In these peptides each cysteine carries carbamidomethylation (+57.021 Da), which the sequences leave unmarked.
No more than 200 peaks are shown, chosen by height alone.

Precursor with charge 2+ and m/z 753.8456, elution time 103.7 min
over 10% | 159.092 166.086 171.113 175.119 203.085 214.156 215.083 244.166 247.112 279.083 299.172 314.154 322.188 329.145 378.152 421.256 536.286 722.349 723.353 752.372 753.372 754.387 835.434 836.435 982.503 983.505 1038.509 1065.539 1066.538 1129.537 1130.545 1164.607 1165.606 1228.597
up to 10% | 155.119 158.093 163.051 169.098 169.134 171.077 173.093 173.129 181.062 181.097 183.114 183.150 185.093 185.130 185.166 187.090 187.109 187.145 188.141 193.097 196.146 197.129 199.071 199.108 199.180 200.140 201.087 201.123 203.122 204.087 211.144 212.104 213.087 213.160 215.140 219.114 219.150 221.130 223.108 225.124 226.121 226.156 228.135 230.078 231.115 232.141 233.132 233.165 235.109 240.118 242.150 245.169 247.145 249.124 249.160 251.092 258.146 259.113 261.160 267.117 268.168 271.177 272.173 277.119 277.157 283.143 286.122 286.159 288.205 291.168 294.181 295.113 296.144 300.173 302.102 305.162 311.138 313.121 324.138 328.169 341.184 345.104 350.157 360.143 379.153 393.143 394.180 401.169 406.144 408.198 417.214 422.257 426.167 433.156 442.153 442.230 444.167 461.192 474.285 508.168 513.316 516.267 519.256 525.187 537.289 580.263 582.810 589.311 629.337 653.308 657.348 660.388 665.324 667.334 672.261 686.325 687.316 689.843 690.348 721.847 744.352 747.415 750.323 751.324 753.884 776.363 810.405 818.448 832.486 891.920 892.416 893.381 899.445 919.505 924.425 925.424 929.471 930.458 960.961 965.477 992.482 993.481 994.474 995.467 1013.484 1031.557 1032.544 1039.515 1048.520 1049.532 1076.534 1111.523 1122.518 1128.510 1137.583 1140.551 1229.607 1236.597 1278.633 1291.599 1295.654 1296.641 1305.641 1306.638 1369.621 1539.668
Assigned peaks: 722.349 y6; 982.503 y8; 1065.539 y9-CH4SO; 378.152 b3; 835.434 y7; 279.083 b2; 1164.607 y10-CH4SO; 175.119 y1; 1129.537 y9; 1066.538 y9-CH4SO iso1; 421.256 y3; 983.505 y8 iso1; 314.154 b3-CH4SO; 1165.606 y10-CH4SO iso1; 723.353 y6 iso1; 536.286 y4; 1130.545 y9 iso1; 836.435 y7 iso1; 1228.597 y10; 322.188 y2; 525.187 b4; 1229.607 y10 iso1; 1295.654 y11-CH4SO; 379.153 b3 iso1; 665.324 y5; 461.192 b4-CH4SO; 350.157 a3; 305.162 y2-NH3; 360.143 b3-H2O; 251.092 a2; 158.093 y1-NH3; 422.257 y3 iso1; 721.847 precursor-CH4SO++; 1111.523 y9-H2O; 408.198 internal M[Oxidation]FL; 537.289 y4 iso1; 394.180 internal VM[Oxidation]F; 965.477 y8-NH3; 519.256 y4-NH3; 401.169 internal GEDV; 672.261 b5
Top candidate: M[Oxidation]MVM[Oxidation]FLGEDVFR (0.60); alternatively MM[Oxidation]VM[Oxidation]FLGEDVFR (0.35)
Positional isomers that this scan does not fully resolve.
From protein: Aminopeptidase (101745887, I3VR83); Measured neutral mass: 1505.677 Da
Further peaks fit a co-eluting peptide: ESYDNFYDWIR, 2+, precursor 754.33. Ions: 288.205 y2; 474.285 y3; 589.311 y4; 752.372 y5; 899.445 y6; 1013.484 y7; 1128.510 y8

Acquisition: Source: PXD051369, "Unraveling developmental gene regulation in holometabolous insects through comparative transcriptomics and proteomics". The sample material stems from Bombyx mori. Recorded for this sample: material: whole animal; time: pupa, day 3 post-pupation; stage: pupa. The protein sample was treated with trypsin for digestion. Tandem mass spectra were obtained on Orbitrap Exploris 480 by means of HCD fragmentation.